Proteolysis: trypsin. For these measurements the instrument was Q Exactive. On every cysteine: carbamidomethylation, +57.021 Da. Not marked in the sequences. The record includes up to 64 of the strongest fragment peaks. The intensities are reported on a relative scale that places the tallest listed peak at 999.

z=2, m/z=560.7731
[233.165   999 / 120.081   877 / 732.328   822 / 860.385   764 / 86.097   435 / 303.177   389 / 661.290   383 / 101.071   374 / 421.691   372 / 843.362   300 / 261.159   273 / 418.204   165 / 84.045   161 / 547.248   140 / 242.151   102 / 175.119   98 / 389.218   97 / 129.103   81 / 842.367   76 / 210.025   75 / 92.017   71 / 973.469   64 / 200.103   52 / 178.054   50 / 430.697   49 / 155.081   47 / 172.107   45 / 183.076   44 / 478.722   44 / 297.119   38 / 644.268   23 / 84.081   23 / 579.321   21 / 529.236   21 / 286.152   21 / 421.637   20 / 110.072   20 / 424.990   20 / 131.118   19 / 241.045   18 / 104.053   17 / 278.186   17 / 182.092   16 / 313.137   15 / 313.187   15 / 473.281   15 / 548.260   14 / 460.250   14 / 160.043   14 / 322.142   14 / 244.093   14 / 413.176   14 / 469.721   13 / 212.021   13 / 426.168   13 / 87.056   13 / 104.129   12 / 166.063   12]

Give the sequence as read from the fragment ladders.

Precursor record: m/z 560.7731 | charge 2+ | neutral mass 1119.532 Da.

y series, read from the C-terminus, beginning at water plus a proton (19.018):
y1 175.119: +156.101 = R
y? 303.177: +128.058 = perhaps Q, or A + G (order unknown)
y? 418.204: +115.027 = D
y? 547.248: +129.044 = E
y? 661.290: +114.042 = N
y? 732.328: +71.038 = A
y? 860.385: +128.057 = Q
y? 973.469: +113.084 = L/I
The whole peptide (MH+) lies 147.07 above the last y ion, matching F

b series, reading in from the N-terminus, initial value a proton (1.007):
b2 261.159: +260.152 = perhaps F + L/I (order unknown)
b3 389.218: +128.059 = Q
b4 460.250: +71.032 = A

Together the steps give FLQANED[128.058]R, with each open stretch written as its mass. L = Leu or Ile.

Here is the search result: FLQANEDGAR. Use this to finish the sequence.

128.058 = GA (calculated 128.059)
Calculated mass 1119.531 Da; observed 1119.532 Da.

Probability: 0.99
Ion assignments: 84.045: immonium E-H2O; 86.097: immonium L/I; 87.056: immonium N; 101.071: immonium Q; 120.081: immonium F; 172.107: int. QA-CO; 175.119: y1; 200.103: int. QA; 233.165: a2; 242.151: int. LQ; 244.093: int. NE; 261.159: b2; 286.152: y3-NH3; 303.177: y3; 313.187: int. LQA; 322.142: y6-H2O++; 389.218: b3; 418.204: y4; 421.691: y8-H2O++; 430.697: y8++; 460.250: b4; 478.722: y9-NH3++; 529.236: y5-H2O; 547.248: y5; 644.268: y6-NH3; 661.290: y6; 732.328: y7; 842.367: y8-H2O; 843.362: y8-NH3; 860.385: y8; 973.469: y9